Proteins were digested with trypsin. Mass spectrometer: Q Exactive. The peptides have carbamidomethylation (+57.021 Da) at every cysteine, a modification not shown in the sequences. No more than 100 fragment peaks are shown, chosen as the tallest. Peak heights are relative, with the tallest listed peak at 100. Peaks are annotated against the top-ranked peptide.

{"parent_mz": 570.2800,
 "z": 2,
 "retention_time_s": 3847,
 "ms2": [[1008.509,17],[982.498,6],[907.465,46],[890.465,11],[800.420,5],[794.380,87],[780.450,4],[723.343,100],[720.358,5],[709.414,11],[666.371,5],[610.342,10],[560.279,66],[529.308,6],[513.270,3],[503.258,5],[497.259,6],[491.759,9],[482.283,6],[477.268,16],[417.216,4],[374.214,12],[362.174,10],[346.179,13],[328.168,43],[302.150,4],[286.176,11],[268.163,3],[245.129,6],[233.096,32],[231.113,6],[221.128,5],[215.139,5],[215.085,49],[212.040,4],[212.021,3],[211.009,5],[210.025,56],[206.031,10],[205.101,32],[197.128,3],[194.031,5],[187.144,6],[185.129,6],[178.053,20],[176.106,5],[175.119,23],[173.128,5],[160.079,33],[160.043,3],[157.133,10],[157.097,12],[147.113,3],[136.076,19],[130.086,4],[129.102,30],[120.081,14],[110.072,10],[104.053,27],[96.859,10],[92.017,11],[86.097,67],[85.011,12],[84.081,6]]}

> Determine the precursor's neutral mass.
1138.545 Da = 2 × (m/z − 1.00728).

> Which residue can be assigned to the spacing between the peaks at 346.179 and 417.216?
Observed difference: 71.037. Matching residue: alanine (A). Residue mass: 71.037.

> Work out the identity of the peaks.
86.097  imm. L/I
104.053  imm. M
136.076  imm. Y
157.133  internal LA-CO
175.119  y1
185.129  internal LA
187.144  internal TL-CO
197.128  internal TL-H2O
205.101  a2
215.085  b2-H2O
215.139  internal TL
233.096  b2
268.163  internal TLA-H2O
286.176  internal TLA
328.168  b3-H2O
346.179  b3
362.174  y6++
374.214  y3
417.216  b4
503.258  y4
560.279  y5
723.343  y6
794.380  y7
907.465  y8
1008.509  y9

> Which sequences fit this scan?
  MTLAYGEQAR [0.99]

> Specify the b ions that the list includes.
b2, b3 and b4.

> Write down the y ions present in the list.
y1, y3, y4, y5, y6, y7, y8 and y9.

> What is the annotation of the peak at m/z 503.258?
Peak at m/z 503.258, assigned y4: the last 4 residues (EQAR), charge 1+.

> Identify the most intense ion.
m/z 723.343 is identified as y6, representing the last 6 residues (YGEQAR), charge 1+.